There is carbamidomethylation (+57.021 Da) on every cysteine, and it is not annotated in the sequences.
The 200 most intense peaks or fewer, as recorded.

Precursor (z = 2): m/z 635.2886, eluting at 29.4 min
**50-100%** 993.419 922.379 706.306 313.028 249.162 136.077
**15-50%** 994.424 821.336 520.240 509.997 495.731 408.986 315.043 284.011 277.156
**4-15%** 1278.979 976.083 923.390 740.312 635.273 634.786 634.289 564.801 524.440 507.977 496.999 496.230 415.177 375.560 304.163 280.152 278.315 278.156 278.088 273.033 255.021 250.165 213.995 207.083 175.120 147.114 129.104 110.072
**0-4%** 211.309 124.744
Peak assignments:
175.120: y1
304.163: y2
520.240: y4
706.306: y6
821.336: y7
922.379: y8
993.419: y9
277.156: b2
249.162: a2
136.077: imm(Y)
250.165: a2 13C
278.156: b2 13C
923.390: y8 13C
994.424: y9 13C
Putative peptide: LYATDADSEER
Certainty: 99%
PTMs: none | Chemical formula: C52H80N14O23 | Theoretical neutral mass: 1268.5521 Da | Intensity explained: 60% | Backbone bonds with an ion: 7 of 10 | Species: Homo sapiens | Neutral mass: 1268.563 Da | Stretches of unproven order: L1-Y2, A6-D7, S8-E9

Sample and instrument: The sample was prepared from Homo sapiens. Proteolytic enzyme: trypsin. Ions fragmented via HCD.